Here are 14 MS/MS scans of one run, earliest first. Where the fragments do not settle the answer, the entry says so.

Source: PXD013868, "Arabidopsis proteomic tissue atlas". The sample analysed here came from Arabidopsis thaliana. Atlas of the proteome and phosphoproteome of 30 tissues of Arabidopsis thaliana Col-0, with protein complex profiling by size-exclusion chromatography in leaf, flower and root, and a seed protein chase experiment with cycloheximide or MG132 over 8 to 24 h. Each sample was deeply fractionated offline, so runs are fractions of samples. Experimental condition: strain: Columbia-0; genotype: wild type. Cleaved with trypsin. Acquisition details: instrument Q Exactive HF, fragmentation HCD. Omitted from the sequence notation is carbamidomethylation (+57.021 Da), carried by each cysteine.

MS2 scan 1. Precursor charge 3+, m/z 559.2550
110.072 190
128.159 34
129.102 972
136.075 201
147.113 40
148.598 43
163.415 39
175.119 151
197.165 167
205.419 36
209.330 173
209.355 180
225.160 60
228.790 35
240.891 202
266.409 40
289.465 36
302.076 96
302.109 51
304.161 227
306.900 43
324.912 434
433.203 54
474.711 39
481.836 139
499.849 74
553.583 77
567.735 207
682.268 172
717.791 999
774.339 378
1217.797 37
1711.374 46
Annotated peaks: no assignments
Call: not identified

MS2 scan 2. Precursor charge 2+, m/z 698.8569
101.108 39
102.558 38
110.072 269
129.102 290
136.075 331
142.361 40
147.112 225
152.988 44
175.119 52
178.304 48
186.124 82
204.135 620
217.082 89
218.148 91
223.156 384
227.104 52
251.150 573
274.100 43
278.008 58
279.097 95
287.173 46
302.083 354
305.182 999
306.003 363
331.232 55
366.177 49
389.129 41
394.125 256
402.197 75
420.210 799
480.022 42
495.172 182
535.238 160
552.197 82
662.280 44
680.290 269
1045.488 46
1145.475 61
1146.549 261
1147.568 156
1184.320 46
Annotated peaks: 147.112 = y1 +K | 218.148 = y2 +A | 331.232 = y3 +I | 1146.549 = y11 | 251.150 = b2 +HL | 366.177 = b3 +D | 129.102 = y1-H2O | 223.156 = a2 | 101.108 = immonium K | 110.072 = immonium H
Call: HLDAEDGQTVIAK (0.80)

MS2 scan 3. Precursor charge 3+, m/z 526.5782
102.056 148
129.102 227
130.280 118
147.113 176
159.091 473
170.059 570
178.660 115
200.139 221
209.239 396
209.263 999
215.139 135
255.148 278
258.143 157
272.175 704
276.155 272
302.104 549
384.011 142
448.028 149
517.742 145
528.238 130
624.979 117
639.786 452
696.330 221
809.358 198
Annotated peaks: 147.113 = y1 +K | 276.155 = y2 +E | 528.238 = y4 +HD | 517.742 = y9^2 | 639.786 = y11^2 +DE | 696.330 = y12^2 +I | 129.102 = y1-H2O | 258.143 = y2-H2O | 272.175 = a2 | 102.056 = immonium E | 159.091 = immonium W
Call: WIDESGSFKHDEK (0.98)
PTMs: none
Error: -1.9 ppm

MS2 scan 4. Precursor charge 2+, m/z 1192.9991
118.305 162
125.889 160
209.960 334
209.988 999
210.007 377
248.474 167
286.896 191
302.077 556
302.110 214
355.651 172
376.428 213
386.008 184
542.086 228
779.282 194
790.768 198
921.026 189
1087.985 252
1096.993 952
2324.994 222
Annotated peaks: no assignments
Call: no peptide assigned

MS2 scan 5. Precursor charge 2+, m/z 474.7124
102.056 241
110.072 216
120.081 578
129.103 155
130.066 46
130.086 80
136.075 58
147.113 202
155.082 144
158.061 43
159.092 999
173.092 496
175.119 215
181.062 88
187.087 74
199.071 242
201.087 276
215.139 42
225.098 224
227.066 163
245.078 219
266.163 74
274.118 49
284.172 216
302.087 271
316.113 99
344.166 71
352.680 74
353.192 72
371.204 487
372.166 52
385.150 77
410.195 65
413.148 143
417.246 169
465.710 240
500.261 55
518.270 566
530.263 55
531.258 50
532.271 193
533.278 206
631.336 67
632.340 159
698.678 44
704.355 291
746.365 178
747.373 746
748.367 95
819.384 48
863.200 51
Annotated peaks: 147.113 = y1 +K | 284.172 = y2 +H | 371.204 = y3 +S | 518.270 = y4 +F | 704.355 = y5 +W | 352.680 = y5^2 | 819.384 = y6 +D | 410.195 = y6^2 | 245.078 = b2 +ED | 129.103 = y1-H2O | 130.086 = y1-NH3 | 266.163 = y2-H2O | 353.192 = y3-H2O | 500.261 = y4-H2O | 344.166 = y5-NH3^2 | 227.066 = b2-H2O | 413.148 = b3-H2O | 102.056 = a1 | 465.710 = precursor-H2O^2 | 225.098 = internal SH | 372.166 = internal FSH | 110.072 = immonium H | 120.081 = immonium F | 159.092 = immonium W
Call: EDWFSHK (0.98)
PTMs: none
Error: -3.7 ppm

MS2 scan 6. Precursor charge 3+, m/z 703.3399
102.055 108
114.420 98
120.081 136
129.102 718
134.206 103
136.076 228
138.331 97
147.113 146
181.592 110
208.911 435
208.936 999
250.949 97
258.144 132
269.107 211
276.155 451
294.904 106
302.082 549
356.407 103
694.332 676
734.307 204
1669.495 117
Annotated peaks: no assignments
Call: none found

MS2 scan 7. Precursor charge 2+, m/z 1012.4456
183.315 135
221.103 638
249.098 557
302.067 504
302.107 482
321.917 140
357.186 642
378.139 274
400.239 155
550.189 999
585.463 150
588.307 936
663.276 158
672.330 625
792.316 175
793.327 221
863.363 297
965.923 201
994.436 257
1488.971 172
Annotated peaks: no assignments
Call: no reliable match

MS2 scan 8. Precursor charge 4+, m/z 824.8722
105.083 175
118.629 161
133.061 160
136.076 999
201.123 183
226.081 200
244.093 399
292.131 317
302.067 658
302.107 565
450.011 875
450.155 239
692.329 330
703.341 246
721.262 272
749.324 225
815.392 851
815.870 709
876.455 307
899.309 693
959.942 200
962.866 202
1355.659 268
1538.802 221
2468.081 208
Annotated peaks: no assignments
Call: no confident match

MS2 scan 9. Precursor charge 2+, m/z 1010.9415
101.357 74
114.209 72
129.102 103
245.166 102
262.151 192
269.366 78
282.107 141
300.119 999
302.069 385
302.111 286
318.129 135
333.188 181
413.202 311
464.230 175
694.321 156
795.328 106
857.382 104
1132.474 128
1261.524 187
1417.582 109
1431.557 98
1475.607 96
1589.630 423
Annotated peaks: 694.321 = y12^2 | 1431.557 = b12 | 1589.630 = b14 +SA | 795.328 = b14^2 | 129.102 = y1-H2O
Call: KDNM[Oxidation]EDGM[Oxidation]MALYSAREK (0.10) / KDNM[Oxidation]EDGMM[Oxidation]ALYSAREK (0.10) / KDNMEDGM[Oxidation]M[Oxidation]ALYSAREK (0.05)

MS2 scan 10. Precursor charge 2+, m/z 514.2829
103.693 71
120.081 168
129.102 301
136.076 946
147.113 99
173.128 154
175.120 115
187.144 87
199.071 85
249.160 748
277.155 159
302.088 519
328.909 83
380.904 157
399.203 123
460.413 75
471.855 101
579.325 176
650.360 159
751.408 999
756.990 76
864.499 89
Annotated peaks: 175.120 = y1 +R | 579.325 = y5 | 650.360 = y6 +A | 751.408 = y7 +T | 864.499 = y8 +L | 277.155 = b2 +YL | 249.160 = a2 | 120.081 = immonium F | 136.076 = immonium Y
Call: YLTASAVFR (0.90)
PTMs: none
Error: +1.4 ppm

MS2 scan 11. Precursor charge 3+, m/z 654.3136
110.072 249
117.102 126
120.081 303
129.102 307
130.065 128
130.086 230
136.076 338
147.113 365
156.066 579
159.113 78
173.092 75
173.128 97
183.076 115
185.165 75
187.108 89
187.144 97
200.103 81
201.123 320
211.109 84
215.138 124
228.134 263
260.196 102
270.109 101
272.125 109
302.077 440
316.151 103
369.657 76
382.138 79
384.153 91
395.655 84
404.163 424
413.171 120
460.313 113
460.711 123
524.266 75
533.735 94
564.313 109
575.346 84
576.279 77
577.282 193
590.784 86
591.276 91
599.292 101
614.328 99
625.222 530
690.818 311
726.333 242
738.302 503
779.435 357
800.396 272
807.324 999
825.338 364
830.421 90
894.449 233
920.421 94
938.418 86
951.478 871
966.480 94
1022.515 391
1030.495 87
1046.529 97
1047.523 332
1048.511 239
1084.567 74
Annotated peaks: no assignments
Call: unknown

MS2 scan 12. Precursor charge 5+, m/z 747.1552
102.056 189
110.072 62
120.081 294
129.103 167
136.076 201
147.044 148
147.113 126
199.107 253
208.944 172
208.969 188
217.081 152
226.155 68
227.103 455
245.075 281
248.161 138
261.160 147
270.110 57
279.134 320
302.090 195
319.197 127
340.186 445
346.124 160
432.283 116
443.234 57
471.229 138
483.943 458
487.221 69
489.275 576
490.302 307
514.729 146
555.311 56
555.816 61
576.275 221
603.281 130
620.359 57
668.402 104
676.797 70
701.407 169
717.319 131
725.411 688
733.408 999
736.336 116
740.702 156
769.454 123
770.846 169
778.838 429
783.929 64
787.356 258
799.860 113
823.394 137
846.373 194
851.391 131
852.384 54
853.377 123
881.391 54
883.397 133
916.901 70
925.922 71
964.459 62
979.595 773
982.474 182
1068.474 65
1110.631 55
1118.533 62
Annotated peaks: no assignments
Call: unknown

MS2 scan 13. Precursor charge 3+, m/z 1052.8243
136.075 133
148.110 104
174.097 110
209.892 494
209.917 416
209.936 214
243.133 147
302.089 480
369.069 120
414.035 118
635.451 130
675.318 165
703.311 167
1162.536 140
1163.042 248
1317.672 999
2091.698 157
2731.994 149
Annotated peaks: no assignments
Call: not identified

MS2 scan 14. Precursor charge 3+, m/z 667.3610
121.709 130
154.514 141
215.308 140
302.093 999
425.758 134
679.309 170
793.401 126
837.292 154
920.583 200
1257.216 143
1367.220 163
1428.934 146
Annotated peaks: 920.583 = y8 | 679.309 = b5
Call: DFRPYLCQGIIYTLLK (0.60)